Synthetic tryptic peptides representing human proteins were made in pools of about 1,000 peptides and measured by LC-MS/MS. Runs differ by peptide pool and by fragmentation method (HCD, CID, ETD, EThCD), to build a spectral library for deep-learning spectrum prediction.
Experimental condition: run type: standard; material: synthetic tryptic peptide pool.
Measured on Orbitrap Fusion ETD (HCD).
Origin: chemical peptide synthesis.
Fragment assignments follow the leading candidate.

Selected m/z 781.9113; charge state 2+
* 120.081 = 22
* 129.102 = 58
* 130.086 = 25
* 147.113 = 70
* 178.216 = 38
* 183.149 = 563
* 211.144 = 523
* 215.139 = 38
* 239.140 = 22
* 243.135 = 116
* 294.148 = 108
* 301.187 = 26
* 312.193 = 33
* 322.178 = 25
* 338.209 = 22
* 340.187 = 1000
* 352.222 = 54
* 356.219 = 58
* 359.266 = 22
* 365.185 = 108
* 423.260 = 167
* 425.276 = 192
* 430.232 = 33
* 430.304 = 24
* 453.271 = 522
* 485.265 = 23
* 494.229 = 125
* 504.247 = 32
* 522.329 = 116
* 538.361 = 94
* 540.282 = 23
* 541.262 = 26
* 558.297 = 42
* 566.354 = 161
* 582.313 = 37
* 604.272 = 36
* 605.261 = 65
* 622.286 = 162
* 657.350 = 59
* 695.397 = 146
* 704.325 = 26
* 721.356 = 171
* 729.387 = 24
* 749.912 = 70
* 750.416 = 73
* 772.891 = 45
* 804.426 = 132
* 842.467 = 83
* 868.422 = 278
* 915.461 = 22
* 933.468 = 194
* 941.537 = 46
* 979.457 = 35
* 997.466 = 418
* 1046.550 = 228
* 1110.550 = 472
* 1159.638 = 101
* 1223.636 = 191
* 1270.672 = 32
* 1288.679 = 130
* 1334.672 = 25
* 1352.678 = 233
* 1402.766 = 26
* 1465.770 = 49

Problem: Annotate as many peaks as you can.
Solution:
147.113	y1
294.148	y2
365.185	y3
494.229	y4
622.286	y5
721.356	y6
868.422	y7
997.466	y8
1110.550	y9
1223.636	y10
1352.678	y11
1465.770	y12
211.144	b2
340.187	b3
453.271	b4
566.354	b5
695.397	b6
842.467	b7
941.537	b8
129.102	y1-H2O
130.086	y1-NH3
301.187	y3-CH4SO
430.232	y4-CH4SO
558.297	y5-CH4SO
604.272	y5-H2O
605.261	y5-NH3
657.350	y6-CH4SO
704.325	y6-NH3
804.426	y7-CH4SO
933.468	y8-CH4SO
979.457	y8-H2O
1046.550	y9-CH4SO
1159.638	y10-CH4SO
1288.679	y11-CH4SO
1334.672	y11-H2O
322.178	b3-H2O
183.149	a2
312.193	a3
425.276	a4
538.361	a5
749.912	precursor-CH4SO^2
215.139	internal LE-CO
243.135	internal LE
338.209	internal LEI-H2O
356.219	internal LEI
485.265	internal EILE
504.247	internal EFVQ
120.081	F immonium
750.416	precursor-CH4SO^2 isotope

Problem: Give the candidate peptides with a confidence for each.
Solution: PLEILEFVQEAM[+15.9949]K
Estimated confidence: 0.99

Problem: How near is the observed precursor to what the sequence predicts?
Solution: m/z (calc) = 781.9104; error = +1.2 ppm.